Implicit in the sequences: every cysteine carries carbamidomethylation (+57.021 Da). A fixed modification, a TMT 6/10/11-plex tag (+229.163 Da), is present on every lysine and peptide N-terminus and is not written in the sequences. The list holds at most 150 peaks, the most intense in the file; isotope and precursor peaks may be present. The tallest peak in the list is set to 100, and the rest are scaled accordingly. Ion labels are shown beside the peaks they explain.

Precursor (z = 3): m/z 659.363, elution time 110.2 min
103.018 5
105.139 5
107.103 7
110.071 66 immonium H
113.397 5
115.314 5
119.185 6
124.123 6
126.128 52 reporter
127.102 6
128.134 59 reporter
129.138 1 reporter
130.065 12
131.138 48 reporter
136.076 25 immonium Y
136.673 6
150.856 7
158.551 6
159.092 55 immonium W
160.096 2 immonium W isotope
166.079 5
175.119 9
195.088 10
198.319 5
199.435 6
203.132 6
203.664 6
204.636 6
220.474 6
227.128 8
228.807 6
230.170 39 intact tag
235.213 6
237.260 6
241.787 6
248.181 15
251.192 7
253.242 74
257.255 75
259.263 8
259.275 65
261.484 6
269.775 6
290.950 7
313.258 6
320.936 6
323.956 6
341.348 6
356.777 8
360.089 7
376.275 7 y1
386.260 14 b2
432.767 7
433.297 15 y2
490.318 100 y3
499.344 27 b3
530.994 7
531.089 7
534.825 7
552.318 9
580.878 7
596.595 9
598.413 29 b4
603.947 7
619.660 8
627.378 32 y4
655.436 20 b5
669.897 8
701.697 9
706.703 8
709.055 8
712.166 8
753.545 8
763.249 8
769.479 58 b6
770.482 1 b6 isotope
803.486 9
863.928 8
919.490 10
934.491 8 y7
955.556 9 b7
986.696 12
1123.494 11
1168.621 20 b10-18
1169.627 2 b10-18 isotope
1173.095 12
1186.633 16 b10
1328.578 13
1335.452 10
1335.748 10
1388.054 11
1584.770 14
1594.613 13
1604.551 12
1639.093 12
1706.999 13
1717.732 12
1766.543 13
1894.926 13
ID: GVLVGNWSGSYHGGK
Probability correct: 0.99
Modifications: only the fixed ones
Formula: C84[13C]8H140N22[15N]2O24
Share of listed intensity explained: 47%
Cleavages seen: 12 of 14
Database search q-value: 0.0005
Source protein: Transglutaminase 1 (MGAL_10B017019, A0A8B6CK43)
Organism: Mytilus galloprovincialis
Stretches of unproven order: G1-V2, G9-S10

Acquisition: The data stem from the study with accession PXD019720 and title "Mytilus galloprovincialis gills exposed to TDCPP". The sample was sourced from Mytilus galloprovincialis. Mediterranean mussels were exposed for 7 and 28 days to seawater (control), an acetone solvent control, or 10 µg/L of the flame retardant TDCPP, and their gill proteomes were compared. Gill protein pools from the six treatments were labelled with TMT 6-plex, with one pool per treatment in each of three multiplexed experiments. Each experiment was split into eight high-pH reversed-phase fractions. Recorded for this sample: run type: fraction series; material: gills; mixed conditions: control, solvent control (acetone) and TDCPP 10 µg/L at 7 and 28 days; extract: high pH reversed-phase peptide fraction; fraction: fraction 8. The proteins had been digested by trypsin. Instrument: LTQ Orbitrap Elite.